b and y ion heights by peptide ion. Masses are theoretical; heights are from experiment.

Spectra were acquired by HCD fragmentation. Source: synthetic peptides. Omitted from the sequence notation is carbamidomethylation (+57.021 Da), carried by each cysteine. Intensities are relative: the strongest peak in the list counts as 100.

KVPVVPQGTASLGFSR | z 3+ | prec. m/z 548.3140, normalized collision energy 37
175.1190 20 y1
228.1707 12 b2
262.1510 8 y2
325.2234 3 b3
403.2502 3 b8 2+
409.2194 13 y3
424.2918 8 b4
448.2352 3 y9 2+
453.7740 2 b9 2+
466.2408 100 y4
523.3602 40 b5
560.7909 9 y11 2+
579.3250 34 y5
620.4130 3 b6
666.3569 79 y6
737.3940 47 y7
748.4716 3 b7
805.4930 7 b8
838.4418 17 y8
895.4632 66 y9
906.5407 2 b9
977.5778 2 b10
1023.5218 12 y10
1064.6099 3 b11
1120.5746 18 y11

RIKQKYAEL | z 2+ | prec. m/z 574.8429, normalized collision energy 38
132.1019 20 y1
270.1924 13 b2
327.7241 19 b5 2+
398.2874 22 b3
409.2558 49 b6 2+
444.7743 71 b7 2+
509.2956 72 b8 2+
526.3460 39 b4
654.4410 100 b5
817.5043 42 b6
888.5414 22 b7
1017.5840 17 b8

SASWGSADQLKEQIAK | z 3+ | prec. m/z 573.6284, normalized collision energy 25
147.1128 12 y1
159.0764 22 b2
218.1499 4 y2
246.1084 8 b3
432.1878 1 b4
459.2926 1 y4
479.2900 3 y8 2+
536.8035 2 y9 2+
572.3220 4 y10 2+
588.3351 2 y5
615.8381 11 y11 2+
644.3488 100 y12 2+
716.4301 2 y6
737.3884 44 y13 2+
780.9045 63 y14 2+
816.4230 1 y15 2+
957.5728 2 y8

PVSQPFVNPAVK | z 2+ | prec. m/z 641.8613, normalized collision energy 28
147.1128 4 y1
197.1284 31 b2
246.1812 4 y2
284.1605 12 b3
317.2183 1 y3
387.7291 1 y7 2+
412.2191 22 b4
414.2711 15 y4
436.2554 10 y8 2+
500.2847 1 y9 2+
509.2718 1 b5
528.3140 8 y5
543.8007 1 y10 2+
627.3824 4 y6
656.3402 1 b6
755.4086 2 b7
774.4509 5 y7
869.4516 7 b8
871.5036 100 y8
999.5622 5 y9
1037.5415 3 b10
1086.5942 54 y10
1136.6099 1 b11
1185.6626 5 y11

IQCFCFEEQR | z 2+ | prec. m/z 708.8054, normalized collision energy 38
175.1190 42 y1
242.1499 67 b2
303.1775 72 y2
402.1806 18 b3
432.2201 36 y3
434.6845 2 y6 2+
508.2187 1 y7 2+
561.2627 32 y4
588.2341 1 y8 2+
708.3311 53 y5
868.3618 67 y6
1015.4302 59 y7
1175.4608 100 y8
1303.5194 5 y9

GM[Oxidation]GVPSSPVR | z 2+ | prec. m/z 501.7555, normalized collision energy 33
175.1190 2 y1
205.0641 20 b2
262.0856 23 b3
274.1874 1 y2
321.6821 10 y6 2+
361.1540 6 b4
371.2401 2 y3
458.2068 1 b5
458.2722 1 y4
545.3042 2 y5
632.2708 1 b7
642.3569 100 y6
741.4254 1 y7
798.4468 12 y8